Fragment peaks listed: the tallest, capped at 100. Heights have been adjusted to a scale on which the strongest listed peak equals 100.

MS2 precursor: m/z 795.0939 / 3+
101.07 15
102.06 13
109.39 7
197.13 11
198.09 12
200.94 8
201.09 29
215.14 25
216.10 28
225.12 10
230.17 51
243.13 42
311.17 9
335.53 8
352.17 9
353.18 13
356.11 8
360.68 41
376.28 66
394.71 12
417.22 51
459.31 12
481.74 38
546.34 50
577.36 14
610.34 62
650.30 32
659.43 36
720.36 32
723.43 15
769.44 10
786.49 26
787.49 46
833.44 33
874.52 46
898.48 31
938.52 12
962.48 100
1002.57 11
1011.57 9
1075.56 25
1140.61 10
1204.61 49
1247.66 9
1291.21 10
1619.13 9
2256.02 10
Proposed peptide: [TMT6plex]-TM[Oxidation]QNLEIELQSQLSM[Oxidation]K[TMT6plex]
ID confidence: 0.99
Modified residues: a TMT 6/10/11-plex tag on the N-terminus, oxidation on M2, oxidation on M15 and a TMT 6/10/11-plex tag on K16 | Elemental formula: C95[13C]8H177N23[15N]2O34S2 | Mass error: +2.4 ppm | Cleavages seen: 9 of 15 | Precursor neutral mass: 2382.260 Da | Residues whose order the peaks leave open: T1-N4, L9-Q10, S11-Q12, S14-M15
Peak labels: Imm-Q = 101.07, Imm-E = 102.06, intact tag = 230.17, y1 = 376.28, y2-CH4SO = 459.31, y3-CH4SO = 546.34, y3 = 610.34, y4-CH4SO = 659.43, b4 = 720.36, y4 = 723.43, b5-CH4SO = 769.44, y5-CH4SO = 787.49, b5 = 833.44, y6-CH4SO = 874.52, b6-CH4SO = 898.48, y6 = 938.52, b6 = 962.48, y7-CH4SO = 1002.57, b7-CH4SO = 1011.57, b7 = 1075.56, b8-CH4SO = 1140.61, b8 = 1204.61

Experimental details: This one is from Mus musculus. Recorded for this sample: material: pancreatic islets; extract: acyl-RAC palmitoylated protein enrichment. Cleaved with trypsin. The instrument used was Q Exactive HF.